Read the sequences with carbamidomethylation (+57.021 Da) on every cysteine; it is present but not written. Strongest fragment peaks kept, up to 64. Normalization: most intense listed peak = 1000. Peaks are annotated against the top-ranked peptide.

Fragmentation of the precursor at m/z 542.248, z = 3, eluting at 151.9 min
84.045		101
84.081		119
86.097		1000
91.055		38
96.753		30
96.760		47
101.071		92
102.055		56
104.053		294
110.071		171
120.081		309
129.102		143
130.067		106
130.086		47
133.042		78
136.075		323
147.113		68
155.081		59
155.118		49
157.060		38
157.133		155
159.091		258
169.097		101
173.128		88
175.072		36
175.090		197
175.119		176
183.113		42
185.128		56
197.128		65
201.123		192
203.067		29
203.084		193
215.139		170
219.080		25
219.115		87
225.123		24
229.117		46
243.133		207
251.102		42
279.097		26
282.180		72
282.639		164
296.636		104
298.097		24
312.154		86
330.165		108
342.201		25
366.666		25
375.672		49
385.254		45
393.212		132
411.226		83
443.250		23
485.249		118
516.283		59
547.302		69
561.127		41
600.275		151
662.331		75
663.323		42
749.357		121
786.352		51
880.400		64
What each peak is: 175.119 -> y1, 485.249 -> y3, 600.275 -> y4, 786.352 -> y5, 296.636 -> b5-H2O(2+), 375.672 -> b7-H2O(2+), 101.071 -> a1, 157.133 -> AI-CO internal, 185.128 -> AI internal, 298.097 -> CH internal, 84.045 -> imm. Q-NH3, 86.097 -> imm. L/I, 110.071 -> imm. H, 120.081 -> imm. F, 133.042 -> imm. C(cam), 136.075 -> imm. Y, 159.091 -> imm. W
Potential peptides: {"QAICHASAWDFYR": "90%"}
Explained intensity: 45%
Bond coverage: 4 of 12
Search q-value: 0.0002
Source protein: Angiotensin-converting enzyme (TRIADDRAFT_37492, B3RUA8)
Position in protein: 822-834
Probably co-isolated: MAMSDVLCR (2+), giving 203.084 -> b2, 547.302 -> y4, 662.331 -> y5, 749.357 -> y6, 880.400 -> y7

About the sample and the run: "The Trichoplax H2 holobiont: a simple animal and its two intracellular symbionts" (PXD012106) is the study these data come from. Species: Trichoplax sp. H2. Sample conditions: material: whole animals. Digestion of the proteins employed trypsin. The measurements used Q Exactive as the mass spectrometer and HCD for fragmentation.